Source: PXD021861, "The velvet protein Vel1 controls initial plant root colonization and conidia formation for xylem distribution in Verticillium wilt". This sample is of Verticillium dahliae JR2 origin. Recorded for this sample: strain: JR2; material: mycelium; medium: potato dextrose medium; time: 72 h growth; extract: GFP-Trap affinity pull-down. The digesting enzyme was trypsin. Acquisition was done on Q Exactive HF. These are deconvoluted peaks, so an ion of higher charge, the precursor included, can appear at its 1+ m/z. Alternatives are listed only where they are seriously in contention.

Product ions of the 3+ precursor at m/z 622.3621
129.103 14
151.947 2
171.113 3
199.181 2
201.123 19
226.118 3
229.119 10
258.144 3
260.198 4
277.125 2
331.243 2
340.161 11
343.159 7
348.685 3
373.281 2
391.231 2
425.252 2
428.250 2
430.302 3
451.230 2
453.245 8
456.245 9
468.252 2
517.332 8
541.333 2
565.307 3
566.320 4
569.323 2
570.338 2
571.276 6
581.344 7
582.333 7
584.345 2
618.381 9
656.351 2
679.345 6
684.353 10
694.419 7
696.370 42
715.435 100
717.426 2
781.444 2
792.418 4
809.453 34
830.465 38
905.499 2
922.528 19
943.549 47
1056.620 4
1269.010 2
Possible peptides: {"DIKPQNLLLDPTSGILK": "secure, 99%"}
Cleavages seen: 12 of 16
Protein match: Glycogen synthase kinase 1 (BJF96_g6005, A0A2J8FG37)
Organism: Verticillium dahliae
Order taken from the database: D1-I2, K3-Q5, L16-K17
Assignments:
715.435: y7
943.549: y9
696.370: b6
830.465: y8
809.453: b7
201.123: a2
922.528: b8
129.103: y1-H2O
340.161: internal PQN
229.119: b2
618.381: y6
456.245: internal PTSGI
453.245: internal PQNL
517.332: y5
582.333: b5
343.159: internal PTSG
679.345: b6-NH3
792.418: b7-NH3
260.198: y2
1056.620: y10
226.118: internal PQ
348.685: b6++
258.144: internal SGI
565.307: b5-NH3
430.302: y4
171.113: internal GI
905.499: b8-NH3
373.281: y3